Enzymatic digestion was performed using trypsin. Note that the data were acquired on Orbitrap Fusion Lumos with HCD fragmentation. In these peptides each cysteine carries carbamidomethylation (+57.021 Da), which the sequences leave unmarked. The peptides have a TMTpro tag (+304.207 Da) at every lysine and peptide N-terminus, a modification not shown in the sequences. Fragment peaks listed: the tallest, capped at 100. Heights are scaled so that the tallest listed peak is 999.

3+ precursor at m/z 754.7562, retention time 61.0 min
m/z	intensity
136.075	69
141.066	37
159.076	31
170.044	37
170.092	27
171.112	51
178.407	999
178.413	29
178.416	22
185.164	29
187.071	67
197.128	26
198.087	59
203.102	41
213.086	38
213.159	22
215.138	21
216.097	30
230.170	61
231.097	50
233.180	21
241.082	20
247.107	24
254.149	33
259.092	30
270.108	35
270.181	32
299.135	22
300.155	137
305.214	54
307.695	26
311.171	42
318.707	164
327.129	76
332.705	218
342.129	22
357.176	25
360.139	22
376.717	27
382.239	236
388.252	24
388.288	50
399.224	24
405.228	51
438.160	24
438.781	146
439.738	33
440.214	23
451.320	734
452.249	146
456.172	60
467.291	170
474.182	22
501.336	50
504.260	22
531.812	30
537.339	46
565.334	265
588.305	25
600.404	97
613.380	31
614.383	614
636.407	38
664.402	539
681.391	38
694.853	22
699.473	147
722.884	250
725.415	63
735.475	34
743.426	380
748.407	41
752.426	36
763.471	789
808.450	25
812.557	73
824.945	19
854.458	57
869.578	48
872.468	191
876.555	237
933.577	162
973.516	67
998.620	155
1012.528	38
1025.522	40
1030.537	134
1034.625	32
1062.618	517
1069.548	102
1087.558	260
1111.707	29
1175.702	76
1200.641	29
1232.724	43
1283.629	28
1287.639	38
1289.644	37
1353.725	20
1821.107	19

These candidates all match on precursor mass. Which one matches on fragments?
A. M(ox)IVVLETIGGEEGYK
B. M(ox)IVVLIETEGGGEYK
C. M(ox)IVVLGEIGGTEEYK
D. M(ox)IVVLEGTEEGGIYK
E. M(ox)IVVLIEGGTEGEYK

Best fit: C
How many b and y ions match? 8 for A, 9 for B, 18 for C, 10 for D and 13 for E.

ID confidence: 99%
Fragment assignments: y1 at 451.320, y2 at 614.383, y2^2+ at 307.695, y3 at 743.426, y4 at 872.468, y5 at 973.516, y6 at 1030.537, y7 at 1087.558, y8 at 1200.641, b1 at 452.249, b2 at 565.334, b3 at 664.402, b4 at 763.471, b5 at 876.555, b6 at 933.577, b7 at 1062.618, b8 at 1175.702, b9 at 1232.724, y3-H2O at 725.415, y4-H2O at 854.458, y6-H2O at 1012.528, y7-H2O at 1069.548, b2-CH4SO at 501.336, b3-CH4SO at 600.404, b4-CH4SO at 699.473, b5-CH4SO at 812.557, b6-CH4SO at 869.578, b7-CH4SO at 998.620, b8-CH4SO at 1111.707, a2 at 537.339, a3 at 636.407, a4 at 735.475, a7 at 1034.625, internal GT-H2O at 141.066, internal GT at 159.076, internal LG at 171.112, internal IV-CO at 185.164, internal GE at 187.071, internal GGT-H2O at 198.087, internal TE-CO at 203.102, internal TE-H2O at 213.086, internal IV at 213.159, internal GGT at 216.097, internal TE at 231.097, internal EE-H2O at 241.082, internal EE at 259.092, internal VLG at 270.181, internal LGE at 300.155, internal TEE-H2O at 342.129, internal GEIG at 357.176, internal TEE at 360.139, internal VLGE at 399.224, imm. Y at 136.075, tag ion at 305.214